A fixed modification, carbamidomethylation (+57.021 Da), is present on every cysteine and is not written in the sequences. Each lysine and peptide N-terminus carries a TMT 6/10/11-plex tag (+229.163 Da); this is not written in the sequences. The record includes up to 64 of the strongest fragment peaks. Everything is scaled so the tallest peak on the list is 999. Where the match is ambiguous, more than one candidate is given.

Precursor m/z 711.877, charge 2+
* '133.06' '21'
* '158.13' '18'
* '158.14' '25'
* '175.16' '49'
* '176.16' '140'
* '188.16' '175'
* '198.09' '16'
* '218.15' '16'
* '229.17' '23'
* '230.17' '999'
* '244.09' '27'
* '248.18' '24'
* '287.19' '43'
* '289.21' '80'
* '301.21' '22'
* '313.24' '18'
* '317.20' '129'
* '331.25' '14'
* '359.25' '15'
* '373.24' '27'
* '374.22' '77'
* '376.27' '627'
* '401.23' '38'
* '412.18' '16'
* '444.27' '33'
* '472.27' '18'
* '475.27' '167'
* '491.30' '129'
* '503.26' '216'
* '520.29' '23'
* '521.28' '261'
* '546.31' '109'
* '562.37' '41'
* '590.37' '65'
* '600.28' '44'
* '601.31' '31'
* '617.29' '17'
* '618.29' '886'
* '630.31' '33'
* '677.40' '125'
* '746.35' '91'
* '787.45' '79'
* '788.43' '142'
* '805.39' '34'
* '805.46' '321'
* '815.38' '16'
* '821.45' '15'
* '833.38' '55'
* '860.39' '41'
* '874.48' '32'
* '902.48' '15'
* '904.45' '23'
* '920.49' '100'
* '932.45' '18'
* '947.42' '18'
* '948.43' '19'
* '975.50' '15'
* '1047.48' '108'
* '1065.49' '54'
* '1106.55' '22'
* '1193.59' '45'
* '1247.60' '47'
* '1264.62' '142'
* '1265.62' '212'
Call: SGEN(deam)QSVDK, probability 99%
Monoisotopic mass: 1421.7404 Da
Matched intensity: 71%
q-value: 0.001
Taxon: Homo sapiens
Order not shown by the fragments: none
Ion assignments:
230.17: tag ion
244.09: int N(deam)Q
289.21: a1
317.20: b1
359.25: y1-NH3
374.22: b2
376.27: y1
475.27: a3
491.30: y2
503.26: b3
590.37: y3
600.28: b4-H2O
618.29: b4
677.40: y4
746.35: b5
787.45: y5-H2O
788.43: y5-NH3
805.39: a6
805.46: y5
815.38: b6-H2O
833.38: b6
902.48: y6-H2O
904.45: a7
920.49: y6
932.45: b7
1047.48: b8
1106.55: y8

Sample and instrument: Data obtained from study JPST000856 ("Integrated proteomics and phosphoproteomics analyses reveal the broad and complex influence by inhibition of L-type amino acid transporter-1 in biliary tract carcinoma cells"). The sample was sourced from Homo sapiens. Sample details: strain: KKU-100; material: biliary tract cancer cells; extract: whole proteome. Proteins were proteolysed with trypsin. Instrument for these spectra: Q Exactive.